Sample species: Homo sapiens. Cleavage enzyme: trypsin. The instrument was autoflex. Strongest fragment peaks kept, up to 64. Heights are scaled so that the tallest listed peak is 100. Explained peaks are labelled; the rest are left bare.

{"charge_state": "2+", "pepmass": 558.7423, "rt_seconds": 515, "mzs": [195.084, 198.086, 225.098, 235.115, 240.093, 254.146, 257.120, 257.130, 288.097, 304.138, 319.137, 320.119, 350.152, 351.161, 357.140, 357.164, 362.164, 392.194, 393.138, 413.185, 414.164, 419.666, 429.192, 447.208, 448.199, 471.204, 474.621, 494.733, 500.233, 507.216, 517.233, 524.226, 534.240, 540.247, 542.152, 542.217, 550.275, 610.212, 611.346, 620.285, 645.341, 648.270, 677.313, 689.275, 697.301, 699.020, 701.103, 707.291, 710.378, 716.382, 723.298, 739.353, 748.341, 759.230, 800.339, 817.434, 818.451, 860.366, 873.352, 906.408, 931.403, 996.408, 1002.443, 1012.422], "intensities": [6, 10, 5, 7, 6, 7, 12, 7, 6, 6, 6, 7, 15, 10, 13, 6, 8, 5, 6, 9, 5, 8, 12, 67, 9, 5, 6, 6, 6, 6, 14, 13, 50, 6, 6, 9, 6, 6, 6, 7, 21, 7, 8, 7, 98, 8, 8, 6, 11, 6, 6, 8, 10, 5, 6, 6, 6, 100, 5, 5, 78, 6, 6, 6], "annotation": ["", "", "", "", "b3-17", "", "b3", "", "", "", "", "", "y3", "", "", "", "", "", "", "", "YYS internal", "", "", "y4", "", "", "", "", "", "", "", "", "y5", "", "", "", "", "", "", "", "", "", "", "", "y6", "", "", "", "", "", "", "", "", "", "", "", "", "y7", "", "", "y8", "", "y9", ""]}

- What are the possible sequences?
  NAAYYSPHGH (confidence 99%)

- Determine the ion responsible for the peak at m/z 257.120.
  m/z 257.120 is assigned as b3, that is, the first 3 residues (NAA), charge 1+.